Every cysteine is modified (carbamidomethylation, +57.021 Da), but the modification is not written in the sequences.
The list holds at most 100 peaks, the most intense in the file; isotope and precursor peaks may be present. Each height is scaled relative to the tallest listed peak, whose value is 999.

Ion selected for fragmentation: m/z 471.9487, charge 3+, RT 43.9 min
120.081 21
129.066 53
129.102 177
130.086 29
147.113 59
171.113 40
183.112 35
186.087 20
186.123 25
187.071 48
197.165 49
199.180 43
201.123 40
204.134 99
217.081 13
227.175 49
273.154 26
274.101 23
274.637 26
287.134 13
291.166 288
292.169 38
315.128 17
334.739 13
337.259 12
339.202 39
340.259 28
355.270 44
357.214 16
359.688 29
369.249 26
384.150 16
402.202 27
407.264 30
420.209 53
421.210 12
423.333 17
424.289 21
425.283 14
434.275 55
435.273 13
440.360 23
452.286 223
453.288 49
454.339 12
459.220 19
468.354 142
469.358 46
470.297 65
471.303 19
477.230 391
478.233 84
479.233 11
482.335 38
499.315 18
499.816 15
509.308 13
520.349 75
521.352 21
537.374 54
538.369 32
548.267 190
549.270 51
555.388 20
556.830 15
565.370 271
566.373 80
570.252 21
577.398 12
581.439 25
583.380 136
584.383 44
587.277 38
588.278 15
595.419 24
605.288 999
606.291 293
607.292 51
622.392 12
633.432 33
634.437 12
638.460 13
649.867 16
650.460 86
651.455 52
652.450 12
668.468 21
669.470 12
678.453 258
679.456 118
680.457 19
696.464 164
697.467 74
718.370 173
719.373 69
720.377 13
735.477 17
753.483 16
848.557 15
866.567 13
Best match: EVKLLLLGAGESGK
Est. probability: 0.99
PTMs: none
Formula: C63H112N16O20
Theoretical neutral mass: 1412.8239 Da
Mass error: +0.3 ppm
Matched intensity: 85%
Neutral mass: 1412.824 Da
Ions assigned: y1 (147.113), y2 (204.134), y3 (291.166), y4 (420.209), y5 (477.230), y6 (548.267), y6 2+ (274.637), y7 (605.288), y8 (718.370), y8 2+ (359.688), b3 (357.214), b4 (470.297), b5 (583.380), b6 (696.464), b8 (866.567), y1-H2O (129.102), y1-NH3 (130.086), y2-H2O (186.123), y3-H2O (273.154), y4-H2O (402.202), y5-H2O (459.220), y7-H2O (587.277), b3-H2O (339.202), b4-H2O (452.286), b5-H2O (565.370), b6-H2O (678.453), b8-H2O (848.557), a2 (201.123), a5 (555.388), a6 (668.468), int GA (129.066), int LG (171.113), int GAG (186.087), int GE (187.071), int LL-CO (199.180), int ES (217.081), int LL (227.175), int GES (274.101), int GAGE (315.128), int LLL (340.259), int KLL (355.270), int VKLL (454.339), int KLLL (468.354), y3 isotope (292.169), y4 isotope (421.210), b4-H2O isotope (453.288), int KLLL isotope (469.358), b4 isotope (471.303), y5 isotope (478.233), y5 2nd isotope (479.233), y6 isotope (549.270), b5-H2O isotope (566.373), b5 isotope (584.383), y7-H2O isotope (588.278), y7 isotope (606.291), y7 2nd isotope (607.292), a6 isotope (669.470), b6-H2O isotope (679.456), b6-H2O 2nd isotope (680.457), b6 isotope (697.467), y8 isotope (719.373), y8 2nd isotope (720.377)

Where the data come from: Taxon: Homo sapiens. The proteins were cleaved with trypsin. These are HCD spectra.